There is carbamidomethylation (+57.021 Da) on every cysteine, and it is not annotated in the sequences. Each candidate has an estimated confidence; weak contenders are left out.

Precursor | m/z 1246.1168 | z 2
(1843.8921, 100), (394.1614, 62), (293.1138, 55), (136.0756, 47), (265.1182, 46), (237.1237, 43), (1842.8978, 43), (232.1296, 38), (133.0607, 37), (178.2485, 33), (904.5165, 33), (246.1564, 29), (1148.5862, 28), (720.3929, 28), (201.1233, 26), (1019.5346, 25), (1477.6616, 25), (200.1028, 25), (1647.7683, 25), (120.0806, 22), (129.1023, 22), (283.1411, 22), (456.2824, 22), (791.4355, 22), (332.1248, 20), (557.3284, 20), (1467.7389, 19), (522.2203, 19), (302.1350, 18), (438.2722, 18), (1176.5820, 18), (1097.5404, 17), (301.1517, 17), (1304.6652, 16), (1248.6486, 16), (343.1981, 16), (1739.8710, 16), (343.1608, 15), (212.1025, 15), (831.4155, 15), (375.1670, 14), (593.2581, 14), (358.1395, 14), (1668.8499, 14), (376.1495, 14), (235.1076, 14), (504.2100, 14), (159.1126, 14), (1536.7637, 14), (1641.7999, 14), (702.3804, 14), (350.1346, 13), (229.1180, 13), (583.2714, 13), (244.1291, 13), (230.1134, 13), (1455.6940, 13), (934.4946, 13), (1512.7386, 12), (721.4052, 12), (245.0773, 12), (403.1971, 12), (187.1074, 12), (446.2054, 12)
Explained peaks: y1 (133.0607); immonium Y (136.0756); a2 (187.1074); y2 (232.1296); internal AQT-H2O (283.1411); internal AQT (301.1517); y3-H2O (343.1608); b3 (343.1981); internal TYE-H2O (376.1495); internal TYE (394.1614); b4-H2O (438.2722); b4 (456.2824); internal QTYE (522.2203); b5 (557.3284); b6-H2O (702.3804); b6 (720.3929); b7 (791.4355); b8 (904.5165); b9 (1019.5346); b10 (1148.5862); b12 (1304.6652); b13 (1467.7389); b14-H2O (1536.7637)
Sequence: VDKLTYALDEVGYSIAQTYEVN
Estimated probability: 0.99
Modifications: none | Precursor mass error: +1.0 ppm | Intensity explained: 38% | Precursor neutral mass: 2490.219 Da | Termini: one end was not made by the enzyme | Order not fixed by the main ion series: V1-K3, V11-G12, S14-E20

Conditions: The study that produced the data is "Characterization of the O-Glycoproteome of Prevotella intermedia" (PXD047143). Biological source: Prevotella intermedia ATCC 25611 = DSM 20706. Sample conditions: strain: ATCC 25611. Digested with trypsin. Instrument = Orbitrap Fusion Lumos.